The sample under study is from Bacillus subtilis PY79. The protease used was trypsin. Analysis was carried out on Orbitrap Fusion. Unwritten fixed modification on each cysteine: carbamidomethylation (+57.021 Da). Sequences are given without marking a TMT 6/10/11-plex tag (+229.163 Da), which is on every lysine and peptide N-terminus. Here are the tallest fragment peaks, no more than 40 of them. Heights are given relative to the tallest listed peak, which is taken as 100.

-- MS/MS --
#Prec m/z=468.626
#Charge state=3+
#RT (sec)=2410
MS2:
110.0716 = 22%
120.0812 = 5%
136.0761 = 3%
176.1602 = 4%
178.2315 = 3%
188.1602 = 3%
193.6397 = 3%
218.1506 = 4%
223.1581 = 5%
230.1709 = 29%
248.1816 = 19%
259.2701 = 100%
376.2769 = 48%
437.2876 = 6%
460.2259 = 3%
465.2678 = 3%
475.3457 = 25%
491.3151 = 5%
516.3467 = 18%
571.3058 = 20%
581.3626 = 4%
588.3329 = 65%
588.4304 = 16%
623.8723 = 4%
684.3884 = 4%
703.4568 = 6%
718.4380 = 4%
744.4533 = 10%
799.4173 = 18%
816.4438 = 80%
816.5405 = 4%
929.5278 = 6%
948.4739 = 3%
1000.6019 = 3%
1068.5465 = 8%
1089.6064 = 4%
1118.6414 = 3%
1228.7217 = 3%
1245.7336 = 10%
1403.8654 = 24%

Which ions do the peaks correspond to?
376.2769 y1, 475.3457 y2, 588.4304 y3, 703.4568 y4, 816.5405 y5, 193.6397 b1++, 588.3329 b3, 816.4438 b5, 929.5278 b6, 465.2678 b6++, 571.3058 b3-NH3, 684.3884 b4-NH3, 799.4173 b5-NH3, 1403.8654 precursor, 230.1709 tag ion

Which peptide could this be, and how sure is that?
{"RSDIDLVK": 0.99}

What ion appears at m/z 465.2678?
That peak, m/z 465.2678, is b6++: the first 6 residues (RSDIDL), charge 2+.

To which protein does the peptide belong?
ATP-dependent protease PrkA (prkA, P39134), residues 369 to 376.